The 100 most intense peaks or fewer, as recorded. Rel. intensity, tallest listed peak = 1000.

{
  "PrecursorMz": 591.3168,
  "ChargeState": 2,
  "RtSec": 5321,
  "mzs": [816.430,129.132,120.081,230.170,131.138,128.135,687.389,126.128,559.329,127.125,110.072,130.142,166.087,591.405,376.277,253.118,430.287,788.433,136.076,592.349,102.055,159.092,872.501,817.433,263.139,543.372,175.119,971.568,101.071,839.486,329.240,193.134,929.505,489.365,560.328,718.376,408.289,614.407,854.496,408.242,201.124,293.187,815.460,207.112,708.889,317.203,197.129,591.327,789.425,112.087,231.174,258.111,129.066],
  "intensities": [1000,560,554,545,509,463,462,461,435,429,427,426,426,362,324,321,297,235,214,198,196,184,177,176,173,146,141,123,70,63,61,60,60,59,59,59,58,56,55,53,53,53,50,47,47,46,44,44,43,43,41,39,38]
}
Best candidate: (tmt)-SLEQEISF (prob. 99%)
PTMs: a TMT 6/10/11-plex tag on the N-terminus; Formula: C50[13C]4H85N10[15N]O18; Intensity explained: 69%; Bond coverage: 7 of 7; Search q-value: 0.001; From protein: Glucosidase 2 subunit beta (Prkcsh, O08795); Position in protein: 386-393; Taxon: Mus musculus; Specificity: one end was not made by the enzyme
Identified fragments: 816.430: b5 | 129.132: reporter | 120.081: imm F | 230.170: tag ion | 131.138: reporter | 128.135: reporter | 687.389: b4 | 126.128: reporter | 559.329: b3 | 127.125: reporter | 130.142: reporter | 166.087: y1 | 253.118: y2 | 430.287: b2 | 788.433: a5 | 102.055: imm E | 817.433: b5 M+1 | 101.071: imm Q | 560.328: b3 M+1 | 201.124: int. IS | 317.203: b1 | 231.174: tag ion M+1 | 258.111: int. EQ

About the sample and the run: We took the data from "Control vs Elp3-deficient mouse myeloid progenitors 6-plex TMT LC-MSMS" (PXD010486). Organism: Mus musculus. Digestion enzyme: trypsin. Instrument | Q Exactive.